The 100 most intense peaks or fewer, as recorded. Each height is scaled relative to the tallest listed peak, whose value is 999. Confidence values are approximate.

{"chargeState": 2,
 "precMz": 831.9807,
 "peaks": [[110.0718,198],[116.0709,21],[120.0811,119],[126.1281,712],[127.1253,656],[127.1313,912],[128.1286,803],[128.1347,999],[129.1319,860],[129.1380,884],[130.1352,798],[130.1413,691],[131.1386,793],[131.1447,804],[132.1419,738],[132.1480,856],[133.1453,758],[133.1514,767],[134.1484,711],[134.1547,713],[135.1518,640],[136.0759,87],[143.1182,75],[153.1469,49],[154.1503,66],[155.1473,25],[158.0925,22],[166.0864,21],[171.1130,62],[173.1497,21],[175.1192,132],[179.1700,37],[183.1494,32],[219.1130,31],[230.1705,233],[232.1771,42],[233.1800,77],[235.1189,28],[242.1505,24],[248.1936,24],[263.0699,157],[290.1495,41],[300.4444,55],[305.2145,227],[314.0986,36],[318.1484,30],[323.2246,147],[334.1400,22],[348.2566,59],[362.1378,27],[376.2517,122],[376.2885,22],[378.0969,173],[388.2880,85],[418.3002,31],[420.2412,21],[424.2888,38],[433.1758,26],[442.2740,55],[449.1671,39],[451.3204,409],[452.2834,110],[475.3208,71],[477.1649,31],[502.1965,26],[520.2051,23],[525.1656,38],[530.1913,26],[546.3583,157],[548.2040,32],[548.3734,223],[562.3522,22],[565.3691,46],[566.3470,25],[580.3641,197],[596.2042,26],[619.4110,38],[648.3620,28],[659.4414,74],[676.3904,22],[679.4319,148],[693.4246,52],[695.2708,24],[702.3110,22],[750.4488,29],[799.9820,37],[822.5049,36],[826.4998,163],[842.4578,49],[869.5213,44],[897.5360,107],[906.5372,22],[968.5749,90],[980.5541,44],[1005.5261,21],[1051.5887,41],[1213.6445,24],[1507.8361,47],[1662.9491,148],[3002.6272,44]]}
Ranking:
1. (tmtpro)-FLQGFM(ox)APK(tmtpro) - firm, 99%
Modified residues: a TMTpro tag on the N-terminus, oxidation on M6 and a TMTpro tag on K9 | Backbone bonds with an ion: 7 of 8 | Source protein: Tyrosine-protein kinase BAZ1B (BAZ1B, Q9UIG0) | Measured neutral mass: 1661.947 Da
Marked peaks: 120.0811 = imm F, 126.1281 = reporter, 127.1253 = reporter, 127.1313 = reporter, 128.1286 = reporter, 128.1347 = reporter, 129.1319 = reporter, 129.1380 = reporter, 130.1352 = reporter, 130.1413 = reporter, 131.1386 = reporter, 131.1447 = reporter, 132.1419 = reporter, 132.1480 = reporter, 133.1453 = reporter, 133.1514 = reporter, 134.1484 = reporter, 134.1547 = reporter, 135.1518 = reporter, 305.2145 = intact tag, 424.2888 = a1, 451.3204 = y1, 452.2834 = b1, 548.3734 = y2, 565.3691 = b2, 619.4110 = y3, 693.4246 = b3, 750.4488 = b4, 799.9820 = prec-CH4SO 2+, 906.5372 = y6-CH4SO, 980.5541 = b6-CH4SO, 1051.5887 = b7-CH4SO, 1662.9491 = prec

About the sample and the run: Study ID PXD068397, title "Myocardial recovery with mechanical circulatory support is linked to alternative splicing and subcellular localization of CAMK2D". The sample under study is from Homo sapiens. Digestion of the proteins employed trypsin. Instrument: Q Exactive HF-X. The peak lists were processed by MaxQuant, which moves fragments of known charge to their 1+ m/z.